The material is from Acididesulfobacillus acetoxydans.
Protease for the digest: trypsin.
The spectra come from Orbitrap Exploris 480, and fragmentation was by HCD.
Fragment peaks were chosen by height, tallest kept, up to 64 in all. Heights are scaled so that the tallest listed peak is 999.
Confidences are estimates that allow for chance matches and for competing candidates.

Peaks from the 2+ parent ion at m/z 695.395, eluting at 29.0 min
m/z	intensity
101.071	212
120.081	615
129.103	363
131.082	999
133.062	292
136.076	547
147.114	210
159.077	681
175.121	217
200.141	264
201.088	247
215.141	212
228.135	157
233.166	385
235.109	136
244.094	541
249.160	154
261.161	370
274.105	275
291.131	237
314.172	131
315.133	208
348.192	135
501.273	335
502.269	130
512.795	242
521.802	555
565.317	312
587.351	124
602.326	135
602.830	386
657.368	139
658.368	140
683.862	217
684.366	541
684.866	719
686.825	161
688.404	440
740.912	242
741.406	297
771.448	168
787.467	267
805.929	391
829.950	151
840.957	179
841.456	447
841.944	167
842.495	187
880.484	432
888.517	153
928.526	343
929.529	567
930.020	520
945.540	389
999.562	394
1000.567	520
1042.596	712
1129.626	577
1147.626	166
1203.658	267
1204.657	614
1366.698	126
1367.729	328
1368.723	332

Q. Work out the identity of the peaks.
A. 1042.596 (y10), 120.081 (Imm-F), 1129.626 (y11), 521.802 (y10++), 684.366 (b7-H2O), 688.404 (y6), 945.540 (y9), 233.166 (a2), 261.161 (b2), 928.526 (y9-NH3), 565.317 (y11++), 787.467 (y7), 512.795 (y10-H2O++), 175.121 (y1), 888.517 (y8), 348.192 (b3), 314.172 (int. AEI), 502.269 (b5), 587.351 (y5)

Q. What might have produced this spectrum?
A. IFSPGTVTAEIVR
Certainty: secure, 99%
Probable second peptide in the scan: SADQAEIYGFASALRPEQK (3+, m/z 694.35): 147.114 (y1), 159.077 (b2), 274.105 (b3), 657.368 (y5), 999.562 (y9), 1203.658 (y11)